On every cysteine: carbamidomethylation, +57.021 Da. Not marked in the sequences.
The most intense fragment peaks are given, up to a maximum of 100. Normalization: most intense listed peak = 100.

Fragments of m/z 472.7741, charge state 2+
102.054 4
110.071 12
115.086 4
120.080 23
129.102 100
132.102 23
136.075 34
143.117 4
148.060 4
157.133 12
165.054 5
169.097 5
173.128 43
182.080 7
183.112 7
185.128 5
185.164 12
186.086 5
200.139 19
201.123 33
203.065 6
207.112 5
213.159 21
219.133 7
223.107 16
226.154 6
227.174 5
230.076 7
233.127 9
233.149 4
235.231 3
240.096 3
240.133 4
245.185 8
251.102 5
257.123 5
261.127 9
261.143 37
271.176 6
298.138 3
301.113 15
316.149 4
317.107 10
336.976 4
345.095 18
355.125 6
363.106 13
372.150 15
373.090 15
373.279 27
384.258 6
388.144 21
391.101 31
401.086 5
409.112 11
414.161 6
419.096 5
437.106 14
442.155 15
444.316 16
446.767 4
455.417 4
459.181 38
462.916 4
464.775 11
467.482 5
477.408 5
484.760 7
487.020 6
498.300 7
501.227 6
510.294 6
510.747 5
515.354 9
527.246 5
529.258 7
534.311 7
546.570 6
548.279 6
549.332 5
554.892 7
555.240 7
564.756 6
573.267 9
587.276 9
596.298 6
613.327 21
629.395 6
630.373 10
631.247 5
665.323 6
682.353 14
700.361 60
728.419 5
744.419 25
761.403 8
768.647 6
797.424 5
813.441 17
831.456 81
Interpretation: ISDNAAKIL (high, 99%)
PTMs: none; Chemical formula: C41H73N11O14; Monoisotopic mass: 943.5338 Da; Precursor error: -0.2 ppm; Cleavages seen: 8 of 8
Annotation:
- y1, 132.102
- a2, 173.128
- b2-H2O, 183.112
- b2, 201.123
- y2-H2O, 227.174
- y2, 245.185
- int(NAA), 257.123
- int(AAK), 271.176
- b3-H2O, 298.138
- int(DNA), 301.113
- b3, 316.149
- int(SDN), 317.107
- int(DNAA), 372.150
- y3, 373.279
- int(AAKI), 384.258
- int(SDNA), 388.144
- y4, 444.316
- b5, 501.227
- y5, 515.354
- b6-NH3, 555.240
- y6, 629.395
- b7-H2O, 682.353
- b7, 700.361
- y7, 744.419
- b8, 813.441
- y8, 831.456

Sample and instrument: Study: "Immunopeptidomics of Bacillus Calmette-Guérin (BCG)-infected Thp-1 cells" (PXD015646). The sample: organism: Homo sapiens infected with Mycobacterium bovis BCG; strain: THP-1; material: macrophage-like cells (PMA-differentiated); treatment: infection with BCG-GFP; extract: HLA class I-bound peptides (W6/32 immunoprecipitation); fraction: pooled even HPLC fractions. Peptides analyzed as is, no protease digest. Spectrometer: Orbitrap Fusion Lumos.